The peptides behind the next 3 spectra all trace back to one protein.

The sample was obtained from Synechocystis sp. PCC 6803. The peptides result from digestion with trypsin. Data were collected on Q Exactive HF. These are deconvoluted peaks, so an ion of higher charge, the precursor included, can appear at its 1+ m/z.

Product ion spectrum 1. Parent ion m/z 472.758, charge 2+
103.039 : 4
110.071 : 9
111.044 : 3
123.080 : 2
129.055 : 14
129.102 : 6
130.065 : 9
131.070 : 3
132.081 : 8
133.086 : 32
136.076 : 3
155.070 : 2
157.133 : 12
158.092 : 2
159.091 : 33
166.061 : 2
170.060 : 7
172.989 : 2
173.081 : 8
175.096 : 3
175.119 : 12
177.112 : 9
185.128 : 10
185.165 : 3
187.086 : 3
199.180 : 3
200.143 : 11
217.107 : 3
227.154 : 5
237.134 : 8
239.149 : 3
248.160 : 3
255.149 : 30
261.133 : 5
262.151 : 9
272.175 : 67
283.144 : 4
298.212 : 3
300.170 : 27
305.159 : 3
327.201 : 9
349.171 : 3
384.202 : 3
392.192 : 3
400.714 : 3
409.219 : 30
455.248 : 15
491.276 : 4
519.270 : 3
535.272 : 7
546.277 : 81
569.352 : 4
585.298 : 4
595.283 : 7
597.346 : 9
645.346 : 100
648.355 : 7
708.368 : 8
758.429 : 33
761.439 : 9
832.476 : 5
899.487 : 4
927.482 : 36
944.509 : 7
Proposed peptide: WLVHFSR, 99%
Peak assignments: 175.119 -> y1, 262.151 -> y2, 409.219 -> y3, 546.277 -> y4, 645.346 -> y5, 758.429 -> y6, 300.170 -> b2, 158.092 -> y1-NH3, 392.192 -> y3-NH3, 272.175 -> a2, 944.509 -> precursor, 237.134 -> internal-VH, 384.202 -> internal-VHF, 110.071 -> imm(H), 159.091 -> imm(W)

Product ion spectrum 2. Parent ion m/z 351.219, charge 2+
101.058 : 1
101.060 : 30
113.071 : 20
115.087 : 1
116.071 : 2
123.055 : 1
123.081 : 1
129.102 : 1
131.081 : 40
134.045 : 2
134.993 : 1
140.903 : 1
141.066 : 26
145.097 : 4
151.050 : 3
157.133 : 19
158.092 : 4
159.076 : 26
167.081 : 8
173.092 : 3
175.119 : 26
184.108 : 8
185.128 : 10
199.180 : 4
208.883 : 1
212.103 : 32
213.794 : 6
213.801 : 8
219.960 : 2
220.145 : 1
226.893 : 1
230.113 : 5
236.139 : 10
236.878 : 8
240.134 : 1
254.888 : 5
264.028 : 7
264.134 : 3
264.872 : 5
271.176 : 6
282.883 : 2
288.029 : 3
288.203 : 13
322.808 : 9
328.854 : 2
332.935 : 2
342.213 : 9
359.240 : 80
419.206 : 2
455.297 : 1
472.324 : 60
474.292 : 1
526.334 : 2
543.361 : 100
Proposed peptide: GTALALR, 99%
Peak assignments: 175.119 -> y1, 288.203 -> y2, 359.240 -> y3, 472.324 -> y4, 543.361 -> y5, 159.076 -> b2, 230.113 -> b3, 158.092 -> y1-NH3, 271.176 -> y2-NH3, 455.297 -> y4-NH3, 526.334 -> y5-NH3, 141.066 -> b2-H2O, 212.103 -> b3-H2O, 131.081 -> a2, 342.213 -> precursor-H2O^2, 145.097 -> internal-TA-CO, 157.133 -> internal-AL-CO, 173.092 -> internal-TA, 185.128 -> internal-AL

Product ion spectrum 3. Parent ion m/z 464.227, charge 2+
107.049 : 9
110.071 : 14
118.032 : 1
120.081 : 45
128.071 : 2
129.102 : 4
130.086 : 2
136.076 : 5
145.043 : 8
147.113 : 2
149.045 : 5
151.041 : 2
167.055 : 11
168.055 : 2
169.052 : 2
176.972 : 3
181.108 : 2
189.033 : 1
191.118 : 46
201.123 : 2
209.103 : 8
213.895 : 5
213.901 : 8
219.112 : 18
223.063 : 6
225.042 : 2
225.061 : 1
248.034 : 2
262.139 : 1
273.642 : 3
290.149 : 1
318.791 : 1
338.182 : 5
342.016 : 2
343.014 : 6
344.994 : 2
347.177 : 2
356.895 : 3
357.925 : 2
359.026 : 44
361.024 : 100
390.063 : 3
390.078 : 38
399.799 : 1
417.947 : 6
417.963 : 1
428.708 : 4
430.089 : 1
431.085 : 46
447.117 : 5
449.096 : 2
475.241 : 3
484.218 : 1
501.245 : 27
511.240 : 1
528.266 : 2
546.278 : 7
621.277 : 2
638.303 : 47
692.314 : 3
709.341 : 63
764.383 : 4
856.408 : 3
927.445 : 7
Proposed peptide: AFAHYRY, 98%
Peak assignments: 338.182 -> y2, 501.245 -> y3, 638.303 -> y4, 709.341 -> y5, 856.408 -> y6, 428.708 -> y6^2, 219.112 -> b2, 290.149 -> b3, 484.218 -> y3-NH3, 621.277 -> y4-NH3, 692.314 -> y5-NH3, 191.118 -> a2, 927.445 -> precursor, 181.108 -> internal-AH-CO, 209.103 -> internal-AH, 528.266 -> internal-AHYR, 110.071 -> imm(H), 120.081 -> imm(F), 136.076 -> imm(Y)

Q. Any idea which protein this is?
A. Small ribosomal subunit protein uS7 (rpsG, P74229).

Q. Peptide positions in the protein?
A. GTALALR (96-102), WLVHFSR (103-109), AFAHYRY (150-156).

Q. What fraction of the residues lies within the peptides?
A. 21 of 156 residues covered (13%).